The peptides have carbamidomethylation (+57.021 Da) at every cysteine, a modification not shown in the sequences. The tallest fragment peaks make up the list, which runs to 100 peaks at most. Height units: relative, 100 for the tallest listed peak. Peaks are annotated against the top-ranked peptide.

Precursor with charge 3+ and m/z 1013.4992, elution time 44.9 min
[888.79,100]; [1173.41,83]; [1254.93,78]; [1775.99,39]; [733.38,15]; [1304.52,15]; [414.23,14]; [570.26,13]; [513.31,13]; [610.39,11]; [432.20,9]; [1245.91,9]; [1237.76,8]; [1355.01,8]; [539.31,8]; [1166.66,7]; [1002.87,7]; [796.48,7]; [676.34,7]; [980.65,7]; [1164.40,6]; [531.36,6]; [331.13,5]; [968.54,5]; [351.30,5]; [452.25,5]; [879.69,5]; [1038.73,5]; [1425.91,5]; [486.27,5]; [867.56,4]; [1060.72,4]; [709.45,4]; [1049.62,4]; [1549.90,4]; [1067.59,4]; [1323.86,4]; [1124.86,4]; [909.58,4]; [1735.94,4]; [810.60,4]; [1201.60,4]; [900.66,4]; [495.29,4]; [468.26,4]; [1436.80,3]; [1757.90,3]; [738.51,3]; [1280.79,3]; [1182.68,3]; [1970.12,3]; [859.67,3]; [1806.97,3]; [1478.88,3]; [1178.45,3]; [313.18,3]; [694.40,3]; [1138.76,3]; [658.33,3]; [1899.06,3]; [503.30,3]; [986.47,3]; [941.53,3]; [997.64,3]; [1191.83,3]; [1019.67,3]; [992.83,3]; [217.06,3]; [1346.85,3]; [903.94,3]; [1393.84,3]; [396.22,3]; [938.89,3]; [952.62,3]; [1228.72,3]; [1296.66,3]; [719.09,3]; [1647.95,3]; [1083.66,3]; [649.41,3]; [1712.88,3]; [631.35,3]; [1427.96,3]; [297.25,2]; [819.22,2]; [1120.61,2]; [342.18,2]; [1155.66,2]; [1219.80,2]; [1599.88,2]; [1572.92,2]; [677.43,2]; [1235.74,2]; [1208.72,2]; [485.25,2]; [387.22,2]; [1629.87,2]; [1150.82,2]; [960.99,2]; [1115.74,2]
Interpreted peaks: 351.30 y3 | 452.25 y4 | 539.31 y5 | 610.39 y6 | 709.45 y7 | 796.48 y8 | 909.58 y9 | 1038.73 y10 | 1280.79 y12 | 1393.84 y13 | 1775.99 y16 | 888.79 y16^2 | 1124.86 y20^2 | 1173.41 y21^2 | 1254.93 y22^2 | 1304.52 y23^2 | 1355.01 y24^2 | 217.06 b2 | 331.13 b3 | 432.20 b4 | 531.36 b5 | 694.40 b6 | 1245.91 y22-18^2 | 313.18 b3-18 | 414.23 b4-18 | 513.31 b5-18 | 676.34 b6-18 | 503.30 a5 | 677.43 b6-18 iso1
Call: TDNTVYPEDLDPRELIEELSVASTFGK [firm]
Calculated monoisotopic mass: 3037.4768 Da
Share of listed intensity explained: 64%
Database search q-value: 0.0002
Stretches of unproven order: T1-D2, E8-D11, P12-E14, I16-E17, F25-K27

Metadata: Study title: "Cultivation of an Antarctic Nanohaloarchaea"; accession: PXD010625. The sample: run type: fraction series; organism: Candidatus Nanohaloarchaeum antarcticus with Halorubrum lacusprofundi (enrichment co-culture); material: cells (whole cell protein extract); extract: SDS-PAGE gel slice, in-gel trypsin digest; fraction: gel slice 52-95 kDa. Protease for the digest: trypsin. The measurements were made on Orbitrap Fusion Lumos. Low-resolution MS/MS; allow 0.5 m/z on fragment masses.